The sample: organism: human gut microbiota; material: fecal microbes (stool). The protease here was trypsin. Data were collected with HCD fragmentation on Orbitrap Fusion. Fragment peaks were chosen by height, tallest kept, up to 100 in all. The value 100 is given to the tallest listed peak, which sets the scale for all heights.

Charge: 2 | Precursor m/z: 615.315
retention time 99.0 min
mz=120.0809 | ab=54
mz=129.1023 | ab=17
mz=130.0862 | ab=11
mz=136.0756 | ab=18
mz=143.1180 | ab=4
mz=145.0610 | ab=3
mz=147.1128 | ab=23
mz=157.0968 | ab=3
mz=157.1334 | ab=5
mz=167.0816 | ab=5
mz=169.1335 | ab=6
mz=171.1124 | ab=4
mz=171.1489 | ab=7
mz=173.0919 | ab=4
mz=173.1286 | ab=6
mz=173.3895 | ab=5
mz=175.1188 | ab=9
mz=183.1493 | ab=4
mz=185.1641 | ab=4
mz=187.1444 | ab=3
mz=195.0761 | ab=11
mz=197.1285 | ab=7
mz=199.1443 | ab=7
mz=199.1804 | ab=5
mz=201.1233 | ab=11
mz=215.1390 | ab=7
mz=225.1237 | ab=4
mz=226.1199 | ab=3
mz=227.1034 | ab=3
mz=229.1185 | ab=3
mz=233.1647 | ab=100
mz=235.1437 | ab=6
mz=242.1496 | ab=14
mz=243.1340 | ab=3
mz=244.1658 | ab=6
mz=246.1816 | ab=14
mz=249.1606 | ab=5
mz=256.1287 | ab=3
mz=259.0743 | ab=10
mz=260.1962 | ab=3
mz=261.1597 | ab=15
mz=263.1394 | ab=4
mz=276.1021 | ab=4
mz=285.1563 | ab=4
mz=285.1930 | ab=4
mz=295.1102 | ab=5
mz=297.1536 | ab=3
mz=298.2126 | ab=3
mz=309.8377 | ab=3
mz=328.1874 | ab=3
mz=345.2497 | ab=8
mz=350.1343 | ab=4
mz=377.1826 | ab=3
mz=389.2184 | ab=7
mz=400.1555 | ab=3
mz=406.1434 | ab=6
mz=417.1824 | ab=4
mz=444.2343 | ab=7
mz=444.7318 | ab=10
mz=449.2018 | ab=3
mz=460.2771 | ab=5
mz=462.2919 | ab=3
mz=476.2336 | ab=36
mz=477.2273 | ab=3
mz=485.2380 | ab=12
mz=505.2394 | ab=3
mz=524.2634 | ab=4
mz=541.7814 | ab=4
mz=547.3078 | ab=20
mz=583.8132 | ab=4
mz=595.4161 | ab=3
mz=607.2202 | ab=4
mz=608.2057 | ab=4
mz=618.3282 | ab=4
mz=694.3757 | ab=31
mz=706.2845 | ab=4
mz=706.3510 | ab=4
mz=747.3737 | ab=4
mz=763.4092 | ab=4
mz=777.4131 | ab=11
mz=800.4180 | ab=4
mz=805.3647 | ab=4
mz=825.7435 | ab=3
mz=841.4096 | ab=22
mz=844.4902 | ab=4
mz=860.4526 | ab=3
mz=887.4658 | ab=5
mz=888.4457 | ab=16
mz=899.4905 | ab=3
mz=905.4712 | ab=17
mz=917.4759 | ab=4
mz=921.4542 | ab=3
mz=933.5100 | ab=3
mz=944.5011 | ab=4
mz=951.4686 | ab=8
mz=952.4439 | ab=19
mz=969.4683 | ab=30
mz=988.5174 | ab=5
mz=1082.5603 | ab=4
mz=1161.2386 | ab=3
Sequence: FIQM[+15.9949]FSDVVK (secure, 99%)
Calculated mass: 1228.6162 Da | Backbone bonds with an ion: 9 of 9 | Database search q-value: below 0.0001 | Observed mass: 1228.615 Da
Matched peaks: y1 +K = 147.1128 | y2 +V = 246.1816 | y3 +V = 345.2497 | y4 +D = 460.2771 | y5 +S = 547.3078 | y6 +F = 694.3757 | y7 +M[+15.9949] = 841.4096 | y8 +Q = 969.4683 | y8 2+ = 485.2380 | y9 +I = 1082.5603 | y9 2+ = 541.7814 | b2 +FI = 261.1597 | b3 +Q = 389.2184 | y1-H2O = 129.1023 | y1-NH3 = 130.0862 | y7-CH4SO = 777.4131 | y8-CH4SO = 905.4712 | y8-H2O = 951.4686 | y8-NH3 = 952.4439 | y8-H2O 2+ = 476.2336 | b6-CH4SO = 706.3510 | a2 = 233.1647 | int VV-CO = 171.1489 | int VV = 199.1443 | int IQ = 242.1496 | int QM[+15.9949] = 276.1021 | int M[+15.9949]F = 295.1102 | int FSD = 350.1343 | int FSDV = 449.2018 | immonium F = 120.0809